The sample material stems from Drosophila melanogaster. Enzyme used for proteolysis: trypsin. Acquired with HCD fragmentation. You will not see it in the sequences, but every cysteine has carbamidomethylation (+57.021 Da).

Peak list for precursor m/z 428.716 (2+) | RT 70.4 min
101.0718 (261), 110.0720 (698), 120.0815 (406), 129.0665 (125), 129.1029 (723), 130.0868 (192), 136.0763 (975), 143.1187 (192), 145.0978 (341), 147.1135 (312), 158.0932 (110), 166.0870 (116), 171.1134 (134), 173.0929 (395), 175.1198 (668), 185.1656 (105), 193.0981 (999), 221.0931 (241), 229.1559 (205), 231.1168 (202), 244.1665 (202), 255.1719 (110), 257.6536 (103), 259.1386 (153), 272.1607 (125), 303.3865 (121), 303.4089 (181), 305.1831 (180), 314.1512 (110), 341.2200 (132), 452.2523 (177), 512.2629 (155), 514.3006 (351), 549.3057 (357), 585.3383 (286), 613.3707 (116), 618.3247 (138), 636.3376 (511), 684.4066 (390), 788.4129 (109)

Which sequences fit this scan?
  GYSPFGTK [0.99]

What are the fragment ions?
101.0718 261 n/a
110.0720 698 n/a
120.0815 406 Imm-F
129.0665 125 n/a
129.1029 723 y1-H2O
130.0868 192 y1-NH3
136.0763 975 Imm-Y
143.1187 192 n/a
145.0978 341 n/a
147.1135 312 y1
158.0932 110 n/a
166.0870 116 n/a
171.1134 134 n/a
173.0929 395 n/a
175.1198 668 n/a
185.1656 105 n/a
193.0981 999 a2
221.0931 241 b2
229.1559 205 n/a
231.1168 202 n/a
244.1665 202 n/a
255.1719 110 n/a
257.6536 103 n/a
259.1386 153 n/a
272.1607 125 n/a
303.3865 121 n/a
303.4089 181 n/a
305.1831 180 y3
314.1512 110 n/a
341.2200 132 n/a
452.2523 177 y4
512.2629 155 n/a
514.3006 351 n/a
549.3057 357 y5
585.3383 286 n/a
613.3707 116 n/a
618.3247 138 y6-H2O
636.3376 511 y6
684.4066 390 n/a
788.4129 109 n/a

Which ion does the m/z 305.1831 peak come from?
m/z 305.1831 is identified as y3, representing the last 3 residues (GTK), charge 1+.

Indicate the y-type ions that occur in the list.
y1, y3, y4, y5 and y6.

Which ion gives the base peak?
The signal at m/z 193.0981 is annotated a2: the first 2 residues (GY), charge 1+, minus CO.

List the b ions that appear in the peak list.
b2.